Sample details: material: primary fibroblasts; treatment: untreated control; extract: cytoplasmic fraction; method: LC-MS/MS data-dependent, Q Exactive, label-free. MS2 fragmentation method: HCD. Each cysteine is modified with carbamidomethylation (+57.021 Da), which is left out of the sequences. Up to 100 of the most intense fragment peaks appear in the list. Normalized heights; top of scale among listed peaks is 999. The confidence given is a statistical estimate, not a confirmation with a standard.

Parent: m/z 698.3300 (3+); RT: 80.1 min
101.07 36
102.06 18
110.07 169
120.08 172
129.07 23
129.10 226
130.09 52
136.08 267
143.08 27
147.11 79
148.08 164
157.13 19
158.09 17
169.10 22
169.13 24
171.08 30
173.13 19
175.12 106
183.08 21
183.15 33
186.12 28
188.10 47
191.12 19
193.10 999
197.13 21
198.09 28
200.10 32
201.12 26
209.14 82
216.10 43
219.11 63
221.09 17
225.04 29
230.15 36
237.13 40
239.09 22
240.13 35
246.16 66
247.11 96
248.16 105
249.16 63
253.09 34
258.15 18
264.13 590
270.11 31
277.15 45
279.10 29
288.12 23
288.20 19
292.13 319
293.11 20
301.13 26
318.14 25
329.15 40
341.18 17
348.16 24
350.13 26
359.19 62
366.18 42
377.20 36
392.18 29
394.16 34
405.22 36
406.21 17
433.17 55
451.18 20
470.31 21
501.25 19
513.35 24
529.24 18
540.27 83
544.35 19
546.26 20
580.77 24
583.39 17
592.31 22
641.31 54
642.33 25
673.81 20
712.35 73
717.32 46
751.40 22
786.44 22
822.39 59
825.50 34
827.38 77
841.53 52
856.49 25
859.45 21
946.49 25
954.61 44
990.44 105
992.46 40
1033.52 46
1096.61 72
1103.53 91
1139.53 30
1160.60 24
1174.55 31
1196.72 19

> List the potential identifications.
#1 PLNDCRYALYDATYETK	0.99

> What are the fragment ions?
E immonium 102.06; y1-H2O 129.10; y1-NH3 130.09; Y immonium 136.08; y1 147.11; a2 183.15; y2-H2O 230.15; y2 248.16; y6-NH3^2 348.16; y3-H2O 359.19; y3 377.20; y4 540.27; y5 641.31; y6 712.35; y7 827.38; b8 990.44; b9 1103.53; y10 1174.55

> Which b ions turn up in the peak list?
b8 and b9.

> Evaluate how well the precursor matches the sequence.
Error +5.3 ppm vs. calculated m/z 698.3263.

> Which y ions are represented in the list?
y1, y2, y3, y4, y5, y6, y7 and y10.